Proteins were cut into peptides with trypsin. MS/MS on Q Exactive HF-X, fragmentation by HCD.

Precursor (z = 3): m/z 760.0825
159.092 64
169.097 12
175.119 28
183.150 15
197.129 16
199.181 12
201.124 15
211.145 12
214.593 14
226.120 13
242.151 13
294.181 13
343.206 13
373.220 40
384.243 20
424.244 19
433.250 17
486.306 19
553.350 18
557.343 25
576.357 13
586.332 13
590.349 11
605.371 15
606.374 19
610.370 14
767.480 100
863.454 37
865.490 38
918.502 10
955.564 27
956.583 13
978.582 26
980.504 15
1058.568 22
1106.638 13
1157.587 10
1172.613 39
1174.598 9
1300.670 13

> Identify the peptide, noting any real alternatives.
SRVPLGPSALQNCSTPLALPTR (prob. 99%)

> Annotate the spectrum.
767.480 (y7) | 373.220 (y3) | 1172.613 (y11) | 865.490 (b9) | 863.454 (y17 2+) | 175.119 (y1) | 955.564 (y9) | 978.582 (b10) | 557.343 (y5) | 1058.568 (y10) | 384.243 (y7 2+) | 424.244 (b9-H2O 2+) | 486.306 (y4) | 553.350 (b5) | 433.250 (b9 2+) | 197.129 (int. VP) | 183.150 (int. PL-CO) | 610.370 (b6) | 343.206 (b3) | 1106.638 (b11) | 1300.670 (y12) | 242.151 (int. LQ) | 211.145 (int. PL)

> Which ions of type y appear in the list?
y1, y3, y4, y5, y7, y9, y10, y11, y12 and y17.

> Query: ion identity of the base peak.
The m/z 767.480 peak is y7, meaning the last 7 residues (PLALPTR), charge 1+.

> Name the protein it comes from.
Kinesin-like protein KIF18B (Kif18b, Q6PFD6), residues 692 to 713.